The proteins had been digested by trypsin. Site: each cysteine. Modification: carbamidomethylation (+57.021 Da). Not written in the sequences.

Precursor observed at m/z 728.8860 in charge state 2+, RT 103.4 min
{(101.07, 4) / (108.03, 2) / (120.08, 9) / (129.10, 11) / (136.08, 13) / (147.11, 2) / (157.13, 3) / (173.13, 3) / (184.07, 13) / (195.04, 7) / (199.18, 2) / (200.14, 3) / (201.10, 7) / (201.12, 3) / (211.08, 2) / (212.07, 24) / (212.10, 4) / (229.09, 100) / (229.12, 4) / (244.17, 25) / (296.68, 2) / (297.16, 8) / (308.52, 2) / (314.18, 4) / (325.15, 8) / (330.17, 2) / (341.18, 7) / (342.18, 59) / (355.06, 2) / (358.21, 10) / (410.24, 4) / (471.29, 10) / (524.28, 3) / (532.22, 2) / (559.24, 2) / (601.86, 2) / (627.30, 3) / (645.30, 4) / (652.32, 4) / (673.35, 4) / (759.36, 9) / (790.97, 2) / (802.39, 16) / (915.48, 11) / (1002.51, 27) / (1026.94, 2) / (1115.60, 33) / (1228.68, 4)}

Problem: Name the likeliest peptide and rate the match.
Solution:
#1 NNILSIESDLNPK	0.99

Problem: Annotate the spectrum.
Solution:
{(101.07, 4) n/a / (108.03, 2) n/a / (120.08, 9) n/a / (129.10, 11) y1-H2O / (136.08, 13) n/a / (147.11, 2) y1 / (157.13, 3) n/a / (173.13, 3) int. LS-CO / (184.07, 13) n/a / (195.04, 7) n/a / (199.18, 2) n/a / (200.14, 3) n/a / (201.10, 7) a2 / (201.12, 3) int. LS / (211.08, 2) b2-H2O / (212.07, 24) b2-NH3 / (212.10, 4) int. NP / (229.09, 100) b2 / (229.12, 4) int. DL / (244.17, 25) y2 / (296.68, 2) n/a / (297.16, 8) n/a / (308.52, 2) n/a / (314.18, 4) a3 / (325.15, 8) b3-NH3 / (330.17, 2) int. SIE / (341.18, 7) y3-NH3 / (342.18, 59) b3 / (355.06, 2) n/a / (358.21, 10) y3 / (410.24, 4) n/a / (471.29, 10) y4 / (524.28, 3) b5-H2O / (532.22, 2) n/a / (559.24, 2) n/a / (601.86, 2) n/a / (627.30, 3) n/a / (645.30, 4) n/a / (652.32, 4) n/a / (673.35, 4) y6 / (759.36, 9) n/a / (790.97, 2) n/a / (802.39, 16) y7 / (915.48, 11) y8 / (1002.51, 27) y9 / (1026.94, 2) n/a / (1115.60, 33) y10 / (1228.68, 4) y11}

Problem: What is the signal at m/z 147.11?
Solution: The peak at m/z 147.11 is y1: the last residue (K), charge 1+.

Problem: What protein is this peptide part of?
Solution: Riboflavin synthase (ribE, A0AAE7DTT9, Helicobacter pylori), residues 17 to 29 (not unique: other genes encoding it, 10).

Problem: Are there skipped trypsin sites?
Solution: It has none.

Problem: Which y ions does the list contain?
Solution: y1, y2, y3, y4, y6, y7, y8, y9, y10 and y11.